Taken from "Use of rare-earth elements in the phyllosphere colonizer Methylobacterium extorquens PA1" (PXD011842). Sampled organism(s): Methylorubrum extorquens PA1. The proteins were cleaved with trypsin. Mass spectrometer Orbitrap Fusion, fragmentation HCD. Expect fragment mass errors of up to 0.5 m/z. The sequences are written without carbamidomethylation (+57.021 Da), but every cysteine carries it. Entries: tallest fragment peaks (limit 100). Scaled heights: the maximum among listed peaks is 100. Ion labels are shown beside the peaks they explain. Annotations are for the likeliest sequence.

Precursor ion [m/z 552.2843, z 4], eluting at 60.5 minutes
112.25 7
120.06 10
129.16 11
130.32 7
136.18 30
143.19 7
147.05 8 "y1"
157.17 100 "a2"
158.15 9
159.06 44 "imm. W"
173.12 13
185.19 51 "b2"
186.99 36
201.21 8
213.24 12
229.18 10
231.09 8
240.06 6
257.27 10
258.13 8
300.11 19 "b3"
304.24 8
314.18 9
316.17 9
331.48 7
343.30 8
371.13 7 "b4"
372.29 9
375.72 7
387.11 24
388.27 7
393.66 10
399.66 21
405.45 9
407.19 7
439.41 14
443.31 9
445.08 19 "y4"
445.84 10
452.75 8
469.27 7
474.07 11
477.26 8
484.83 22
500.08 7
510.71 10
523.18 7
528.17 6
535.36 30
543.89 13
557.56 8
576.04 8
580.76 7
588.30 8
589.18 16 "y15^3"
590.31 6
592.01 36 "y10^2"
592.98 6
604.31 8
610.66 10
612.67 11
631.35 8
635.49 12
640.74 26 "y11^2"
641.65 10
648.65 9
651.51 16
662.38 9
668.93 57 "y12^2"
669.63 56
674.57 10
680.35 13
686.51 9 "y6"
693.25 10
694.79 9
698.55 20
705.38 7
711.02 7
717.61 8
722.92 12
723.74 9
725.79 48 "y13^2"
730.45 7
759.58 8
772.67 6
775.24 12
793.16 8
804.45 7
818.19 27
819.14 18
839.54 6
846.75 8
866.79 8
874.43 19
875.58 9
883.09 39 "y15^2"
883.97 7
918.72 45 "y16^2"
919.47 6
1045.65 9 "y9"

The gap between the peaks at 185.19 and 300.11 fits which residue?
The gap amounts to 114.92; the matching residue is aspartate (D) at residue mass 115.03.

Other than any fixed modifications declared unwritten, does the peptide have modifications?
No, nothing to report.

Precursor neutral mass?
The value is 2205.108 Da, the product of (m/z − 1.00728) and 4.

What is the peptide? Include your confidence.
ALDAAEWIGPHDDEKLGLQK
Confidence in the match: 0.99

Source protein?
TRAP transporter substrate-binding protein (KEC54_14330, A0AAX3W8Q1), residues 219 to 238; it is shared, with other genes numbering 2.

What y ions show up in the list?
y1, y4, y6, y9, y10, y11, y12, y13, y15 and y16.